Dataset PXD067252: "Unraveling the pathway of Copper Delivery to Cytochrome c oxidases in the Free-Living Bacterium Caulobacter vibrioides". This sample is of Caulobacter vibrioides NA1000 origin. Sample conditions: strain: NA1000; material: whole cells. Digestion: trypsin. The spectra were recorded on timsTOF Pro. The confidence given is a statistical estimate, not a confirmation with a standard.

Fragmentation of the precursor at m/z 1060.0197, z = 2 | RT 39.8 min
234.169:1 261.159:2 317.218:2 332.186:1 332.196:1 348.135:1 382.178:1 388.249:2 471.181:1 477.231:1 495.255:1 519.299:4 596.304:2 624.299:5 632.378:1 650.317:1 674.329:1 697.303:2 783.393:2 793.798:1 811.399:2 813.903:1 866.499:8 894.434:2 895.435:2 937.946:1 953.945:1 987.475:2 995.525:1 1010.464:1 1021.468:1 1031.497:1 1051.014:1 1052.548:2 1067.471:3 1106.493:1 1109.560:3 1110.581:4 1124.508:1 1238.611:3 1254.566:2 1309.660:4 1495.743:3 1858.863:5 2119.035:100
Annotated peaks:
2119.035,p
866.499,y8
624.299,b5
1858.863,y17
1309.660,y13
519.299,y5
1109.560,y11
1238.611,y12
1495.743,y14
1067.471,b9
261.159,b2
388.249,y4
317.218,y3
1052.548,y10
894.434,y16++
596.304,a5
495.255,b4
1010.464,b8
1124.508,b10
632.378,y6
995.525,y9
1051.014,p-H2O++
1106.493,b10-H2O
332.196,b3
Ranked matches:
  LFAYEWAEGGEPHIMAVAK (high)
Modifications: none
Elemental formula: C99H143N23O27S
Calculated monoisotopic mass: 2118.0244 Da
Mass error: +0.2 ppm
Bonds covered: 14 of 18
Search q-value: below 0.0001
Protein: Acetylornithine aminotransferase 2 (argD2, Q9A652)
Location: 236-254
Organism: Caulobacter vibrioides
Observed mass: 2118.025 Da